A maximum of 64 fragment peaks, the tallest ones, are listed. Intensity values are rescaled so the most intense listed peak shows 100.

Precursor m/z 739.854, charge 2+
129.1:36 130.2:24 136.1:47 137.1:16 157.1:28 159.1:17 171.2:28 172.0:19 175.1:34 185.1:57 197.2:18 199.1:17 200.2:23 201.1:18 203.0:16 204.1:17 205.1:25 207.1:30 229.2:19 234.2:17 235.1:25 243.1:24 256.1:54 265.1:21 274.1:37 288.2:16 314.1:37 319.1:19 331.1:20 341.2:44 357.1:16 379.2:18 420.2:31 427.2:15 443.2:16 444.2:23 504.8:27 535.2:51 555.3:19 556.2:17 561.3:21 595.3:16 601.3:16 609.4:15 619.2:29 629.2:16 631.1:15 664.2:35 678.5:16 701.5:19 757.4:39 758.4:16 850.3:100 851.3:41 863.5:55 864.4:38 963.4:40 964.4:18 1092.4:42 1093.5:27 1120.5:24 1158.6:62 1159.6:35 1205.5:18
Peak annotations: 850.3 = y7, 185.1 = b2-H2O, 256.1 = b3-H2O, 535.2 = y5, 1092.4 = y9, 851.3 = y7 M+1, 963.4 = y8, 274.1 = b3, 129.1 = y1-H2O, 664.2 = y6, 175.1 = a2, 420.2 = y4, 1093.5 = y9 M+1, 319.1 = y3, 1205.5 = y10, 964.4 = y8 M+1, 159.1 = imm(W), 204.1 = y2, 629.2 = b6, 203.0 = b2, 601.3 = a6
Top hit: TTALEIWEDTDGK
Estimated confidence: confident
Also possible: -
Backbone bonds with an ion: 10 of 12
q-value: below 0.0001
From protein: Cysteine synthase (Tery_1235, Q116I9)
Residues: 161-173
Taxon: Trichodesmium erythraeum
Precursor neutral mass: 1477.693 Da
Order taken from the database: G12-K13

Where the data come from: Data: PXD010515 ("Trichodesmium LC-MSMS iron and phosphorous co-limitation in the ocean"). The sample originates from Trichodesmium erythraeum IMS101. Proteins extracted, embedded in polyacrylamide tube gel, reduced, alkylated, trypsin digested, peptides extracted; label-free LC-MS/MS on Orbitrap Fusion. Conditions of this sample: strain: IMS101. Digestion: trypsin. Analysis was carried out on Orbitrap Fusion. Fragment masses are of low resolution, good to about 0.5 m/z.